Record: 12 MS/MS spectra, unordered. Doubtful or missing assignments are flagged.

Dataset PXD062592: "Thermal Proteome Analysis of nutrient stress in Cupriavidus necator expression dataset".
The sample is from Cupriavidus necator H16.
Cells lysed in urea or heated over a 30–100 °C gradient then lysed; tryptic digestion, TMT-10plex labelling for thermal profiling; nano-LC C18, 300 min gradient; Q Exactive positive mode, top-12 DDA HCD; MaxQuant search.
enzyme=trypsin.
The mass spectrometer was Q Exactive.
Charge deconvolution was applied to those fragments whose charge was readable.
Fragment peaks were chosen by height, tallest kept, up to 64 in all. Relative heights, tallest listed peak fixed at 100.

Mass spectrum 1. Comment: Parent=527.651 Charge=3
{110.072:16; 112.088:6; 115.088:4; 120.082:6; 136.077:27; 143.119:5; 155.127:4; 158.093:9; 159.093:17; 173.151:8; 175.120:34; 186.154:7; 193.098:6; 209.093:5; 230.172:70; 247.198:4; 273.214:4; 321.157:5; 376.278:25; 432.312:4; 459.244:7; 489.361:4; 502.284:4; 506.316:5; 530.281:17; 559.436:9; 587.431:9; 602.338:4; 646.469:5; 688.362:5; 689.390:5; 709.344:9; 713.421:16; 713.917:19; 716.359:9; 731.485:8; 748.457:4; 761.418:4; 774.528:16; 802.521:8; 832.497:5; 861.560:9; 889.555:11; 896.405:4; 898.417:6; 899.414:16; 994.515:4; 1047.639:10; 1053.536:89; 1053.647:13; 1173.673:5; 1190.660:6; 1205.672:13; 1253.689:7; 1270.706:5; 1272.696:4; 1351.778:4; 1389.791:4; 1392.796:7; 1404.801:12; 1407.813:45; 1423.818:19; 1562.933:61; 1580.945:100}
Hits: no confident match
Precursor neutral mass: 1579.931 Da

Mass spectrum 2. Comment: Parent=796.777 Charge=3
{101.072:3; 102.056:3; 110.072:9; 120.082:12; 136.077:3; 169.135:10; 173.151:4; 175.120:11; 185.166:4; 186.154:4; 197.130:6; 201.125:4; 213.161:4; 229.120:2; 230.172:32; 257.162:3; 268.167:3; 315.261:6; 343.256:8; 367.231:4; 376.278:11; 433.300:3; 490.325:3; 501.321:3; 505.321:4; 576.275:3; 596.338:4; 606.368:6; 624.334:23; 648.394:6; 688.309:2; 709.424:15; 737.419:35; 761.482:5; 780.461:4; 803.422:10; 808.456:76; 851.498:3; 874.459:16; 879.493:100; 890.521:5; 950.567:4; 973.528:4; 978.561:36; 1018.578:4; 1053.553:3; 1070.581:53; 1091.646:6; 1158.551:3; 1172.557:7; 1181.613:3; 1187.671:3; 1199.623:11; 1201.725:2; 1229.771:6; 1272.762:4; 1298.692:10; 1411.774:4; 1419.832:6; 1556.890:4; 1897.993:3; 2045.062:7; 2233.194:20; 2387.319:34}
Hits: {"(+229.16)-IFGPIK(+229.16)DYEC(+57.02)LC(+57.02)GK(+229.16) picked at isotope +1": "low"}
Precursor neutral mass: 2387.309 Da (M+1 peak)
Peaks accounted for: 102.056 (immonium E); 120.082 (immonium F); 136.077 (immonium Y); 230.172 (tag ion); 315.261 (a1); 343.256 (b1); 376.278 (y1); 433.300 (y2); 490.325 (b2); 1158.551 (y7); 1229.771 (b7); 1897.993 (y12); 2045.062 (y13); 2387.319 (prec)

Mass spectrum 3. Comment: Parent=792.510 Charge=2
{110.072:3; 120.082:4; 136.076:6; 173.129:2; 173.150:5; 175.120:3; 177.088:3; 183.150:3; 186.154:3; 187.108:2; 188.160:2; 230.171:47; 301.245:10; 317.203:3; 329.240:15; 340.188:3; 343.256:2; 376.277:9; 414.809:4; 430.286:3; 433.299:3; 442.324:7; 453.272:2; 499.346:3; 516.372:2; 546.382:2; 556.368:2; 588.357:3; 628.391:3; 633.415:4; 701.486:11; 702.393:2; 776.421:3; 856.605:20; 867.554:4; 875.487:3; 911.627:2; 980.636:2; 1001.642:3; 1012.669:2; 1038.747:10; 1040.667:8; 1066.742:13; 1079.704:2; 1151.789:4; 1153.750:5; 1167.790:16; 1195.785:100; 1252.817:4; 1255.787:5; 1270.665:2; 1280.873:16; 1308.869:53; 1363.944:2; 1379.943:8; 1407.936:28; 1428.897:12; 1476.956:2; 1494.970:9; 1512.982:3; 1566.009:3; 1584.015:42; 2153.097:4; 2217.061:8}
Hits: {"(+229.16)-VLGK(+229.16)PIEIVSA": "very high"}
Explained intensity: 73% | Precursor neutral mass: 1583.005 Da
Peaks accounted for: 177.088 (y2); 187.108 (internal VS); 230.171 (tag ion); 301.245 (a1); 329.240 (b1); 340.188 (internal PIE); 442.324 (b2); 453.272 (internal PIEI); 499.346 (b3); 628.391 (y10^2); 856.605 (b4); 1038.747 (a6); 1066.742 (b6); 1167.790 (a7); 1195.785 (b7); 1255.787 (y10); 1280.873 (a8); 1308.869 (b8); 1379.943 (a9); 1407.936 (b9); 1476.956 (b10-H2O); 1494.970 (b10); 1584.015 (prec)

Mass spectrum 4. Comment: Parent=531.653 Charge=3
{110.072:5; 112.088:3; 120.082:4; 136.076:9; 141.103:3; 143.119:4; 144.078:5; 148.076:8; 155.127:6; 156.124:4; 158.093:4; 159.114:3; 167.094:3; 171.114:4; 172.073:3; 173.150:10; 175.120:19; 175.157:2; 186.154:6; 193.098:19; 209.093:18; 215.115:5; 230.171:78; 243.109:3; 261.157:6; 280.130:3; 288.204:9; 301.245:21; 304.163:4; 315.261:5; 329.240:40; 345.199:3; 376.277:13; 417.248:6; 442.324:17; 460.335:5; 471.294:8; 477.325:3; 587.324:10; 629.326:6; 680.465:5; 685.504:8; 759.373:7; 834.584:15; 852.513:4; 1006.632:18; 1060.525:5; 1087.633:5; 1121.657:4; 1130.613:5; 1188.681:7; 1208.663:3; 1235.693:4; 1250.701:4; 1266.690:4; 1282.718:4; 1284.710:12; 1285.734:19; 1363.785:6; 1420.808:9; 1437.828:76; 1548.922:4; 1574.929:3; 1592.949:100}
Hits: {"(+229.16)-LEDGDK(+229.16)TK(+229.16)": "high"}
Explained intensity: 36% | Precursor neutral mass: 1591.937 Da
Peaks accounted for: 230.171 (tag ion); 315.261 (a1); 376.277 (y1); 477.325 (y2); 587.324 (b3); 759.373 (b5); 834.584 (y3); 1006.632 (y5); 1121.657 (y6); 1250.701 (y7); 1592.949 (prec)

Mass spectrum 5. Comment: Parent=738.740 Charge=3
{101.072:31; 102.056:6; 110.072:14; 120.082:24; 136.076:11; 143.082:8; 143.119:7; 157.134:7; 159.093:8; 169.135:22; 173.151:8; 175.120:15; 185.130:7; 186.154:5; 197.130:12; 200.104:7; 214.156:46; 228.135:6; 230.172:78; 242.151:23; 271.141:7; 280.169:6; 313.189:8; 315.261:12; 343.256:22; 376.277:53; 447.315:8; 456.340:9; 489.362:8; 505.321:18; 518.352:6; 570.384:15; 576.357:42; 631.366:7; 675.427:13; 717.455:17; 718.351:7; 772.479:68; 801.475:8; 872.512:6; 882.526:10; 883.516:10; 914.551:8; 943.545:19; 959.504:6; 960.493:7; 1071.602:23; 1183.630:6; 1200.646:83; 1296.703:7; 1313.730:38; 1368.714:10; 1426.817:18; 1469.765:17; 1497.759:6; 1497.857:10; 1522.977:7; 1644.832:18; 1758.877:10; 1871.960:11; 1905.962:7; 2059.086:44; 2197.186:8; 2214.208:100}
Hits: {"(+229.16)-LINPSPAFYNEPMLK(+229.16) + a sodium ion in place of a proton (+21.982 Da) (site open)": "low"}
Precursor neutral mass: 2213.198 Da
Peaks accounted for: 120.082 (immonium F); 136.076 (immonium Y); 230.172 (tag ion); 315.261 (a1); 343.256 (b1); 376.277 (y1); 456.340 (b2); 489.362 (y2); 570.384 (b3); 717.455 (y4); 1469.765 (a11); 1497.759 (b11); 1644.832 (y12); 1758.877 (y13); 1871.960 (y14); 2214.208 (prec)

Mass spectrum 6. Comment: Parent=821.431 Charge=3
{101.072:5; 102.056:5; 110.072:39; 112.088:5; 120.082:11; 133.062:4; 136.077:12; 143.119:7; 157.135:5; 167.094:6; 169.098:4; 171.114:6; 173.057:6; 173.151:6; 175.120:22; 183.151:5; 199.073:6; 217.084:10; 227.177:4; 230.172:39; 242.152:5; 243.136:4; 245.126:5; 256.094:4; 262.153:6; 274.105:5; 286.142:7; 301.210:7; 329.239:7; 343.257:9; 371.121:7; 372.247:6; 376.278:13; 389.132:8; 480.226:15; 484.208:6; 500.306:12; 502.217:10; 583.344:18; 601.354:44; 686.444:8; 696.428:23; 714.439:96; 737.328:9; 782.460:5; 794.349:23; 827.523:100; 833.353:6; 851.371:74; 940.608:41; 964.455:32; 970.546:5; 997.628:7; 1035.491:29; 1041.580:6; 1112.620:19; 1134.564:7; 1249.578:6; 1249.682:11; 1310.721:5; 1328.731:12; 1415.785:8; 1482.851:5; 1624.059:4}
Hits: {"(+229.16)-AAQTILLGDTDVAIGGGAESMSR": "very high"}
Explained intensity: 76% | Precursor neutral mass: 2461.271 Da
Peaks accounted for: 101.072 (immonium Q); 102.056 (immonium E); 112.088 (immonium R-NH3); 143.119 (internal LG-CO); 171.114 (internal LG); 173.057 (internal GD); 175.120 (y1); 199.073 (internal DT-H2O); 217.084 (internal DT); 227.177 (internal IL); 230.172 (tag ion); 242.152 (internal AIG); 245.126 (y2-NH3); 256.094 (internal GDT-H2O); 262.153 (y2); 274.105 (internal GDT); 286.142 (internal LGD); 301.210 (b1); 372.247 (b2); 389.132 (internal GDTD); 480.226 (y4); 500.306 (b3); 583.344 (b4-H2O); 601.354 (b4); 686.444 (a5); 696.428 (b5-H2O); 714.439 (b5); 737.328 (y7); 794.349 (y8); 827.523 (b6); 851.371 (y9); 940.608 (b7); 964.455 (y10); 997.628 (b8); 1035.491 (y11); 1134.564 (y12); 1310.721 (b11-H2O); 1328.731 (b11)

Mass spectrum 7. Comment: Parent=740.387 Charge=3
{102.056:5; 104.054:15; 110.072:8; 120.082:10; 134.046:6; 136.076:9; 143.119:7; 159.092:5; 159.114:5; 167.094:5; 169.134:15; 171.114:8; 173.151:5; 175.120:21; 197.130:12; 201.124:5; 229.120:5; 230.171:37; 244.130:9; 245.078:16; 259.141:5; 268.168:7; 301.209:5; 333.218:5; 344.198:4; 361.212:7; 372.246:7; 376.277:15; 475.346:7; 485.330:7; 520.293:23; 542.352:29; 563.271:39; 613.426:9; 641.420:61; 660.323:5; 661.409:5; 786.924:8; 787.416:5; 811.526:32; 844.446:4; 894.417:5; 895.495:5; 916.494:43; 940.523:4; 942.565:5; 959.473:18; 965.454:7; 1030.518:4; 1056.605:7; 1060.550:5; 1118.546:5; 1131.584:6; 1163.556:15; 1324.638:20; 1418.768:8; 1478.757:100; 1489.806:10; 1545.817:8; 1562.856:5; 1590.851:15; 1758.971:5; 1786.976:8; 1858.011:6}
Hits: not identified
Precursor neutral mass: 2218.139 Da

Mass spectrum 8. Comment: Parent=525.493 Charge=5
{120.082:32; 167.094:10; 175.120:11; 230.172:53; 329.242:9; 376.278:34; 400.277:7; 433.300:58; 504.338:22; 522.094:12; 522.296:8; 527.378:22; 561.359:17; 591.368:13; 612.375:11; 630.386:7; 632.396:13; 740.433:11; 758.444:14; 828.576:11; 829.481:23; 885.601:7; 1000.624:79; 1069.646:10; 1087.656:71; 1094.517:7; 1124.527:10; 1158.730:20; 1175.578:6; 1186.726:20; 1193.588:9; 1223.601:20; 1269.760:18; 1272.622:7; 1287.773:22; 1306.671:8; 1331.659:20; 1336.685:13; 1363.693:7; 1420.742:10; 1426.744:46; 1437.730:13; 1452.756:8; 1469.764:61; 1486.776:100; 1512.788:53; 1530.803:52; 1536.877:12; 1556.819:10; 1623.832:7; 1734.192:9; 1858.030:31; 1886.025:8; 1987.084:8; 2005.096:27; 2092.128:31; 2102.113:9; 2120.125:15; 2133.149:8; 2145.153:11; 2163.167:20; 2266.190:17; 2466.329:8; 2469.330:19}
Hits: none found
Precursor neutral mass: 2622.429 Da

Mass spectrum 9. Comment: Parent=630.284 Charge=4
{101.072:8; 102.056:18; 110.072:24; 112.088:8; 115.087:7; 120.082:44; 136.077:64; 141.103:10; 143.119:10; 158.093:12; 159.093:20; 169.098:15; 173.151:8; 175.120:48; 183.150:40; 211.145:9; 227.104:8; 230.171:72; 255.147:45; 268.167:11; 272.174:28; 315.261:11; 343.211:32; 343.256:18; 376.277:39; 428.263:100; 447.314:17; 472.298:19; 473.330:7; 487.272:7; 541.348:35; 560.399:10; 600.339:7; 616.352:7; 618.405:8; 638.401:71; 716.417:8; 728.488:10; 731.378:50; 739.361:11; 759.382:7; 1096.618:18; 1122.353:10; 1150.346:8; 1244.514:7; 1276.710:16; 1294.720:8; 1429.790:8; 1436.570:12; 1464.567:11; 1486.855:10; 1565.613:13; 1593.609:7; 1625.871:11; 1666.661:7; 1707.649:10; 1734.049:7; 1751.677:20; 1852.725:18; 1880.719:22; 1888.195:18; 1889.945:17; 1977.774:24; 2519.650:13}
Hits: {"(+229.16)-IESGDYGWC(+57.02)EETGEPIGVPR with a potassium ion in place of a proton (+37.956 Da); the site is not settled": "high"}
Precursor neutral mass: 2517.107 Da
Peaks accounted for: 102.056 (immonium E); 112.088 (immonium R-NH3); 136.077 (immonium Y); 158.093 (y1-NH3); 159.093 (immonium W); 175.120 (y1); 183.150 (internal PI-CO); 211.145 (internal PI); 227.104 (internal EP); 230.171 (tag ion); 255.147 (y2-NH3); 268.167 (internal PIG); 272.174 (y2); 315.261 (a1); 343.256 (b1); 428.263 (y4); 472.298 (b2); 541.348 (y5); 616.352 (b4); 638.401 (y6); 731.378 (b5); 1436.570 (a10); 1464.567 (b10); 1565.613 (a11); 1593.609 (b11); 1751.677 (b13); 1852.725 (a14); 1880.719 (b14); 1977.774 (b15)

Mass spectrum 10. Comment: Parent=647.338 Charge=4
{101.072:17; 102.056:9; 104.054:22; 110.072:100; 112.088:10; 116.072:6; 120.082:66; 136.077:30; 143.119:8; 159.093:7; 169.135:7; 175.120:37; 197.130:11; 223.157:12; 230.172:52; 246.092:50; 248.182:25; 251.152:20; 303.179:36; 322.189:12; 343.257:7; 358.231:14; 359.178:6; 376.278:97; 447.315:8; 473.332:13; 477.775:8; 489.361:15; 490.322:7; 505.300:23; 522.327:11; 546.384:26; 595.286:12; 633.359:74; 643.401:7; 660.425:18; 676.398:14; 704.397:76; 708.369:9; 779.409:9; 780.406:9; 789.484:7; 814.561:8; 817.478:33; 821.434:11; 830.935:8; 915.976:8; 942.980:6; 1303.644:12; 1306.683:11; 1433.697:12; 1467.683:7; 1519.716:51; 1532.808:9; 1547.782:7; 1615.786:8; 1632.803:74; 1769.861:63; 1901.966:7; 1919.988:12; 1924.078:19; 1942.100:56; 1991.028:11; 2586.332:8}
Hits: {"(+229.16)-AGFQAIHLSEINFQALYEQR plus a sodium ion in place of a proton (+21.982 Da), site not determined": "high"}
Precursor neutral mass: 2585.323 Da
Peaks accounted for: 101.072 (immonium Q); 102.056 (immonium E); 110.072 (immonium H); 112.088 (immonium R-NH3); 120.082 (immonium F); 136.077 (immonium Y); 175.120 (y1); 223.157 (internal IH-CO); 230.172 (tag ion); 251.152 (internal IH); 303.179 (y2); 322.189 (internal AIH); 358.231 (b2); 477.775 (b7^2); 505.300 (b3); 595.286 (y4); 633.359 (b4); 676.398 (a5); 704.397 (b5); 708.369 (y5); 779.409 (y6); 789.484 (a6); 817.478 (b6); 1519.716 (y12); 1532.808 (b12); 1615.786 (y13-NH3); 1632.803 (y13); 1769.861 (y14); 2586.332 (prec)

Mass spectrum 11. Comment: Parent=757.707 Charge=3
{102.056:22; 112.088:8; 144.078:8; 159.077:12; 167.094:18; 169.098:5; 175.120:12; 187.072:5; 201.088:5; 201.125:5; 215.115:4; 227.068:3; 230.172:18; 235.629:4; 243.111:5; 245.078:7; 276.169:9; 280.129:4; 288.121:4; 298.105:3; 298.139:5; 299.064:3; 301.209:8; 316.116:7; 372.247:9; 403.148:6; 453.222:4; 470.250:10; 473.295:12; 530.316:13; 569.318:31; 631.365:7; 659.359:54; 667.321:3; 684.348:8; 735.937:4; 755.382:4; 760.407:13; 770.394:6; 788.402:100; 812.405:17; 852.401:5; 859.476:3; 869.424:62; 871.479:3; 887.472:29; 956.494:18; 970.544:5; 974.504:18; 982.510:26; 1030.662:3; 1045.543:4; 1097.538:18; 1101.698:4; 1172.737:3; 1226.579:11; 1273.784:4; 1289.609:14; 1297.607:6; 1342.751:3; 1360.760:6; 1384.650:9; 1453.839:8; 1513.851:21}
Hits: {"(+229.16)-AATGEEVSAEDLGGADVH(+57.02)TR": "high"}
Explained intensity: 83% | Precursor neutral mass: 2270.099 Da
Peaks accounted for: 102.056 (immonium E); 112.088 (immonium R-NH3); 159.077 (internal TG); 175.120 (y1); 187.072 (internal GE); 201.088 (internal AE); 227.068 (internal ED-H2O); 230.172 (tag ion); 235.629 (y3^2); 245.078 (internal ED); 276.169 (y2); 288.121 (internal TGE); 298.105 (internal GEE-H2O); 301.209 (b1); 316.116 (internal GEE); 372.247 (b2); 403.148 (internal SAED); 453.222 (y3-NH3); 470.250 (y3); 473.295 (b3); 530.316 (b4); 569.318 (y4); 631.365 (a5); 659.359 (b5); 667.321 (y5-NH3); 684.348 (y5); 755.382 (y6); 760.407 (a6); 770.394 (b6-H2O); 788.402 (b6); 812.405 (y7); 852.401 (y8-NH3); 859.476 (a7); 869.424 (y8); 887.472 (b7); 956.494 (b8-H2O); 974.504 (b8); 982.510 (y9); 1045.543 (b9); 1097.538 (y10); 1226.579 (y11); 1289.609 (b11); 1384.650 (y13)

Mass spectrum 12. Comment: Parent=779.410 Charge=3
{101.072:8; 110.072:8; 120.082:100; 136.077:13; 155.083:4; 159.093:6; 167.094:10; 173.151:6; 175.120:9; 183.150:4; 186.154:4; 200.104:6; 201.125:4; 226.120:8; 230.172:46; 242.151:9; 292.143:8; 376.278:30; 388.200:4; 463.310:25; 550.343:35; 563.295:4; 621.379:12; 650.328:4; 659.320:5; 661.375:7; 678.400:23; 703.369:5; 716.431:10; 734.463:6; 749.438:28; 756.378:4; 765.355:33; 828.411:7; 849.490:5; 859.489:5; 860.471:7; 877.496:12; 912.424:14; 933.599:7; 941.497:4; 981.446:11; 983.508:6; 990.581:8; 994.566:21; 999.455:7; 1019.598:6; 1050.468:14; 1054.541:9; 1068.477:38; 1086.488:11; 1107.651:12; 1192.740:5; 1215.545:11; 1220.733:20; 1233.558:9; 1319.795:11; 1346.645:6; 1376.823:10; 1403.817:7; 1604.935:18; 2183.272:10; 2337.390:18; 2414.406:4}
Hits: {"(+229.16)-ADGDAPVQAYIAAM(+15.99)PGWK(+229.16) picked at isotope +1": "moderate"}
Precursor neutral mass: 2335.208 Da (M+1 peak)
Peaks accounted for: 101.072 (immonium Q); 136.077 (immonium Y); 159.093 (immonium W); 230.172 (tag ion); 376.278 (y1); 659.320 (b5); 716.431 (y4); 756.378 (b6); 983.508 (b8); 1054.541 (b9)